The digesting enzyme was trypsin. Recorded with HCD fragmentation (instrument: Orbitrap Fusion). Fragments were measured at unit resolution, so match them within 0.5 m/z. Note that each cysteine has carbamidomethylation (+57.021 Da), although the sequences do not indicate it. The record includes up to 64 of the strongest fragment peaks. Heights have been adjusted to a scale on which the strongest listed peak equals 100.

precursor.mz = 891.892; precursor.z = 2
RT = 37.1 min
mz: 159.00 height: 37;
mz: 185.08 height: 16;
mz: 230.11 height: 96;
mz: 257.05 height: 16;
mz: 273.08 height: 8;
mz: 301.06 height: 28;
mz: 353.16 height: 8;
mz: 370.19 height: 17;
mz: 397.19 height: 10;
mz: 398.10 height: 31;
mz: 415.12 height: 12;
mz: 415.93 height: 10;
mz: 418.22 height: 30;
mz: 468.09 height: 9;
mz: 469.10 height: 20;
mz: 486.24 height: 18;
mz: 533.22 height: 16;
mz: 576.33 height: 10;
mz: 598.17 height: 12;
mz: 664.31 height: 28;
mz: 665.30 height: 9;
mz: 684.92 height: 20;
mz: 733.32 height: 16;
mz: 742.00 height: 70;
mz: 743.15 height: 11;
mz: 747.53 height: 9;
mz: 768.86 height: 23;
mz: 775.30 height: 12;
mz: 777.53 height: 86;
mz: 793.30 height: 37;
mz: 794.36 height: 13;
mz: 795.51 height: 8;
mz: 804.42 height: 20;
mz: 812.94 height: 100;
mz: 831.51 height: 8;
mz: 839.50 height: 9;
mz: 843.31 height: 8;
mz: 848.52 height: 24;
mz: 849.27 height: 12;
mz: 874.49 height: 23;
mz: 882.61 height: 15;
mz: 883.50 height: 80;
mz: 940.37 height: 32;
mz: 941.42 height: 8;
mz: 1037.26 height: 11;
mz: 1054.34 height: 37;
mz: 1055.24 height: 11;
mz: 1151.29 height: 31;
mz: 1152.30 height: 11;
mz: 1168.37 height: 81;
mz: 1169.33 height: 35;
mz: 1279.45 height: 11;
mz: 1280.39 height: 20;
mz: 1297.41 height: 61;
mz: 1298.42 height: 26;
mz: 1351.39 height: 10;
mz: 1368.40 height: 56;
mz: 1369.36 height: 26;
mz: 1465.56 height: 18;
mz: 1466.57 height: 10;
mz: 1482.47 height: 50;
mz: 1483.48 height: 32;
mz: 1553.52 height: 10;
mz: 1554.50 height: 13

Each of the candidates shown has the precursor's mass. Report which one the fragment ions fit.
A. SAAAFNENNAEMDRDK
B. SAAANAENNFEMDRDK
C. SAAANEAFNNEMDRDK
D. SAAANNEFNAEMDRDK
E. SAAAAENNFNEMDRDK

B = SAAANAENNFEMDRDK.

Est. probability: 0.99
Assignments:
y3	418.22
y4	533.22
y5	664.31
y6	793.30
y7	940.37
y8	1054.34
y9	1168.37
y10	1297.41
y11	1368.40
y11(2+)	684.92
y12	1482.47
y12(2+)	742.00
y13	1553.52
y13(2+)	777.53
y14(2+)	812.94
y15(2+)	848.52
b2	159.00
b3	230.11
b4	301.06
b5	415.12
b6	486.24
b9	843.31
y6-18	775.30
y8-17	1037.26
y10-18	1279.45
y10-17	1280.39
y11-17	1351.39
y12-17	1465.56
y15-18(2+)	839.50
b5-18	397.19
b5-17	398.10
b6-18	468.09
b6-17	469.10
b7-17	598.17
a4	273.08
prec-18(2+)	882.61
y5 M+1	665.30
y6 M+1	794.36
y7 M+1	941.42
y8 M+1	1055.24
y9 M+1	1169.33
y10 M+1	1298.42
y11 M+1	1369.36
y12-17 M+1	1466.57
y12 M+1	1483.48